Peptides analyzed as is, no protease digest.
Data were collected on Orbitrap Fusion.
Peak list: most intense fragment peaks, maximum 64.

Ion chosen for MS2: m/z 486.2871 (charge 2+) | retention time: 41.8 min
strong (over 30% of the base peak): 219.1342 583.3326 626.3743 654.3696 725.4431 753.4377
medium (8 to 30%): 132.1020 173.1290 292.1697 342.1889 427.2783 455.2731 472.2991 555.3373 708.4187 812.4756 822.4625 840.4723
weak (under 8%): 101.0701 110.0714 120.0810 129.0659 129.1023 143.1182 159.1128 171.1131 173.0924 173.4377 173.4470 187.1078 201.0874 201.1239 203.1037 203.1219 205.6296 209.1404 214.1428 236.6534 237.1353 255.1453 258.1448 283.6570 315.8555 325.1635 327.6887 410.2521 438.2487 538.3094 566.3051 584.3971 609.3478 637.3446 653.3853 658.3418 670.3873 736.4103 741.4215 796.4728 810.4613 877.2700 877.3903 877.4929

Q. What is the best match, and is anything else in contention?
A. RANIQAVSL
Posterior probability: 99%

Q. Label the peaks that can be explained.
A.
132.1020 → y1
219.1342 → y2
342.1889 → b3
455.2731 → b4
583.3326 → b5
292.1697 → b5^2
654.3696 → b6
327.6887 → b6^2
753.4377 → b7
840.4723 → b8
201.1239 → y2-18
325.1635 → b3-17
438.2487 → b4-17
566.3051 → b5-17
283.6570 → b5-17^2
637.3446 → b6-17
736.4103 → b7-17
822.4625 → b8-18
427.2783 → a4
555.3373 → a5
626.3743 → a6
725.4431 → a7
812.4756 → a8
143.1182 → int. AV-28
159.1128 → int. VS-28
171.1131 → int. AV
187.1078 → int. VS
258.1448 → int. AVS
101.0701 → imm. Q

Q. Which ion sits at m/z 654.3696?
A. Assignment for m/z 654.3696: b6, i.e. the first 6 residues (RANIQA), charge 1+.

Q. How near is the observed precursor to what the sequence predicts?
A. theoretical_mz=486.2853; error=+3.8 ppm.

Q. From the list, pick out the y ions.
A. y1 and y2.

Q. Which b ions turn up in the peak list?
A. b3, b4, b5, b6, b7 and b8.